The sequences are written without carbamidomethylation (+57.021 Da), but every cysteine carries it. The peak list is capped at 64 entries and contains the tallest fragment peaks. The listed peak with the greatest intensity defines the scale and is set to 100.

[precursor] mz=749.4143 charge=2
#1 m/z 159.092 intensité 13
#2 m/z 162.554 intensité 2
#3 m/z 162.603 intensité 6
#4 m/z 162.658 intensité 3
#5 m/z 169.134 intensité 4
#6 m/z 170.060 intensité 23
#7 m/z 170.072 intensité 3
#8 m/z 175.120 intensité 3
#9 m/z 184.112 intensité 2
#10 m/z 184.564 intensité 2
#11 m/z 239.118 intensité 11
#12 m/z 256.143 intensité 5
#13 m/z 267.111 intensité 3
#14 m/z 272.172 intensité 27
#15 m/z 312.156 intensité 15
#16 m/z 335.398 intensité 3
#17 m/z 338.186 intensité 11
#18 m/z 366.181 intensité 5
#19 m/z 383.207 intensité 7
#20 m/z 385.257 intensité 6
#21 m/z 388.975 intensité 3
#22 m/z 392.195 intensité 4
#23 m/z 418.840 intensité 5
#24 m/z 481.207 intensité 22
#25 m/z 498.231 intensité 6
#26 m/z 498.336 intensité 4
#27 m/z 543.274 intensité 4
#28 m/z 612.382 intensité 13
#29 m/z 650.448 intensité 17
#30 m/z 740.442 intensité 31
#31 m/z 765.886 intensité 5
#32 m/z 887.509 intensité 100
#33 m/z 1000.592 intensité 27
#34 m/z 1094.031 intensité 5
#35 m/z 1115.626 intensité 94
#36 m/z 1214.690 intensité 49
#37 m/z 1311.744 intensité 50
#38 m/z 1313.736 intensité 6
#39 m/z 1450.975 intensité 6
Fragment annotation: y1+ +R 175.120; y2+ +P 272.172; y3+ +L 385.257; y4+ +L 498.336; y5+ +N 612.382; y6+ +Q 740.442; y7+ +F 887.509; y8+ +L 1000.592; y9+ +D 1115.626; y10+ +V 1214.690; y11+ +P 1311.744; b3+ +WPV 383.207; b4+ +D 498.231; a2+ 256.143; int(PVD) 312.156; imm. W 159.092
Top hit: WPVDLFQNLLPR [confident]
Modified residues: none
Error: +0.0 ppm
Explained intensity: 74%
Protein: Alpha-1,4 glucan phosphorylase (LOC113105738, A0A6P6PR34)
Protein positions: 388-399
Order not fixed by the main ion series: none

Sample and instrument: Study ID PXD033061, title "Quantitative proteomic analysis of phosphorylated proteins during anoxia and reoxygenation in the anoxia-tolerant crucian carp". In terms of species, the sample is from Carassius carassius. Sample conditions: material: brain; extract: phosphopeptides (TiO2 enrichment). The protein sample was treated with trypsin for digestion. Recorded on Q Exactive.